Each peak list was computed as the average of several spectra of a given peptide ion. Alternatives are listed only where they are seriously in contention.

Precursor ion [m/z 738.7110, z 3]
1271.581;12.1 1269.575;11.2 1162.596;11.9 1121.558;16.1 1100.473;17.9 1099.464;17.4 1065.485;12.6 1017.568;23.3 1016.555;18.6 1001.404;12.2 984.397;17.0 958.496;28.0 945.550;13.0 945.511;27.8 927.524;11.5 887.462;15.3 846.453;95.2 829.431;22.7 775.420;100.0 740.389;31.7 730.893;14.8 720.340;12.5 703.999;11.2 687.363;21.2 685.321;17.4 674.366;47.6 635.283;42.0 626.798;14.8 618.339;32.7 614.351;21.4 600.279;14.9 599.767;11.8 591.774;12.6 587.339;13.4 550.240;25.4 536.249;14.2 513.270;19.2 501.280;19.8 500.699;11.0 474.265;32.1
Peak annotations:
mz,ion
474.265,y4
587.339,y5 +L
674.366,y6 +S
775.420,y7 +T
846.453,y8 +A
945.511,y9 +V
1016.555,y10 +A
500.699,b11^2
1099.464,b12 +V
550.240,b12^2
599.767,b13^2 +V
1269.575,b14 +A
635.283,b14^2
720.340,b16^2 +VA
829.431,y8-NH3
927.524,y9-H2O
600.279,b13^2 13C
1017.568,y10 13C
1100.473,b12 13C
Ranking:
#1 SGGMPSTHSASVVAVATSLGLER (90%)
Modifications: none
Calculated mass: 2213.1110 Da
Matched intensity: 60%
Bond coverage: 9 of 22

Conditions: Species sampled: Zea mays. Fragment ions were generated by CID.